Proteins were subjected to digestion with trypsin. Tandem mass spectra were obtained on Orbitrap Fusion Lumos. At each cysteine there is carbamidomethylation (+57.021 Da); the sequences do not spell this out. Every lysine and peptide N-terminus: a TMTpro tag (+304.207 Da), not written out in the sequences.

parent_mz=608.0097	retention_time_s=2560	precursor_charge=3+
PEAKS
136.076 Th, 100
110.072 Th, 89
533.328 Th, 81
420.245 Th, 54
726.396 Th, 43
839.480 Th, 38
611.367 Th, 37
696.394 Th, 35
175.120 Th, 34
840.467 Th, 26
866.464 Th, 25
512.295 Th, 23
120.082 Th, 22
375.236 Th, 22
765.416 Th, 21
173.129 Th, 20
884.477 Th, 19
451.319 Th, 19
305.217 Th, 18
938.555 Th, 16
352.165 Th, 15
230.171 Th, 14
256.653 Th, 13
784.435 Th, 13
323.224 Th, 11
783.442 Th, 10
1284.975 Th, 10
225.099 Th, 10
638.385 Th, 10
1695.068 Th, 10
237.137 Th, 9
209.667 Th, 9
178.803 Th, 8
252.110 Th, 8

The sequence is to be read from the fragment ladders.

The precursor appears at m/z 608.0097 with charge 3+; its neutral mass is 1821.007 Da.

Stepping through the y ions from the C-terminus, beginning from water plus a proton (19.018):
y1 175.120: +156.102 = R
y3 375.236: +200.116 = a mass that would fit L/I + S, or T + V
y4 512.295: +137.059 = H
y5 611.367: +99.072 = V
y6 726.396: +115.029 = D
y7 839.480: +113.084 = L/I
y8 938.555: +99.075 = V
Spacing between the final y ion and MH+: 883.46 = a gap that this step does not resolve

b fragments, read from the N-terminus, starting with one proton (1.007):
b1 420.245: +419.238 = D with the terminal +304.21
b2 533.328: +113.083 = L/I
b3 696.394: +163.066 = Y
b5 884.477: +188.083 = a mass that would fit S + T

These steps get as far as DLY[gap 188.083]VLDVH[gap 200.116]R, leaving the gaps open. I and L are not distinguished.

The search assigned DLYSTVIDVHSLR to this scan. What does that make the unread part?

188.083 = ST (calculated 188.080)
200.116 = SL (calculated 200.116)
Whole peptide: calculated 1820.996 Da, measured 1821.007.

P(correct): 99%
Peak identities: 136.076 (imm(Y)); 110.072 (imm(H)); 533.328 (b2); 420.245 (b1); 726.396 (y6); 839.480 (y7); 611.367 (y5); 696.394 (b3); 175.120 (y1); 866.464 (b5-H2O); 512.295 (y4); 375.236 (y3); 765.416 (b4-H2O); 884.477 (b5); 305.217 (whole tag); 938.555 (y8); 352.165 (internal DVH); 256.653 (y4²⁺); 225.099 (internal HS); 237.137 (internal VH)